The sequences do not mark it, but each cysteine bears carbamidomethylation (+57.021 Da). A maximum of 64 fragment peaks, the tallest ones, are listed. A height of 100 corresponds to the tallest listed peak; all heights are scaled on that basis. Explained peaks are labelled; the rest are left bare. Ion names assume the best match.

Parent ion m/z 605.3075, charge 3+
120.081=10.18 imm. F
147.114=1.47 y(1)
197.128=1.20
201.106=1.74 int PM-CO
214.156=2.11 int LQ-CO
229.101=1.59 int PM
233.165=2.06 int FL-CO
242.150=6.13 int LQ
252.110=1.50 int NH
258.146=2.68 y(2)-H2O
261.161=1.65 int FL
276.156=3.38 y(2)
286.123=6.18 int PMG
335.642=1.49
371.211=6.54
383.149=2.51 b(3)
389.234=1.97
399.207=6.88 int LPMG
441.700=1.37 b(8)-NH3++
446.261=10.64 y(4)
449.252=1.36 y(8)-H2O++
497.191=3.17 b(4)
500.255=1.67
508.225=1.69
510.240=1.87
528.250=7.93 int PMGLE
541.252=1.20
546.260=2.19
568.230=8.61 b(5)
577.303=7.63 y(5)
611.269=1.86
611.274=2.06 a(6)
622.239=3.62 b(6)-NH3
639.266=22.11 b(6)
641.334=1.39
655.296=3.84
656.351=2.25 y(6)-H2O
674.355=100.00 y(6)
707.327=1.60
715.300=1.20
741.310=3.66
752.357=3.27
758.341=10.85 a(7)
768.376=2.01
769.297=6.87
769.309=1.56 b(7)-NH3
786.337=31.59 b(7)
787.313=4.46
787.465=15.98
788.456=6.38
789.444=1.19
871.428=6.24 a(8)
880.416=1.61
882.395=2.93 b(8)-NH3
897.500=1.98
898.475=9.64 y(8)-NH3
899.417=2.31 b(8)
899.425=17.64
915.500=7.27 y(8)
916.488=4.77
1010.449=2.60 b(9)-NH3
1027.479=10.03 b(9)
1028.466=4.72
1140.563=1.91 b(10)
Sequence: MNHNAAFLQLPMGLEK (0.99)
Mods: none | Monoisotopic mass: 1812.9015 Da | Precursor error: -0.5 ppm | From protein: Elongation factor G, mitochondrial (LOC113501033, A0A7E5WAX9) | Position in protein: 190-205 | Precursor neutral mass: 1812.901 Da

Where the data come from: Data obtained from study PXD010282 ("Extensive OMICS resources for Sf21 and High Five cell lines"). Species listed for the study: Spodoptera frugiperda and Trichoplusia ni. Recorded for this sample: strain: High Five; material: cells; extract: tryptic peptides, high pH reversed-phase prefractionated; method: MaxQuant Andromeda peak list, HCD FTMS. Cleaved with trypsin. Processing: isotope clusters collapsed and converted to charge 1; other peaks left as measured.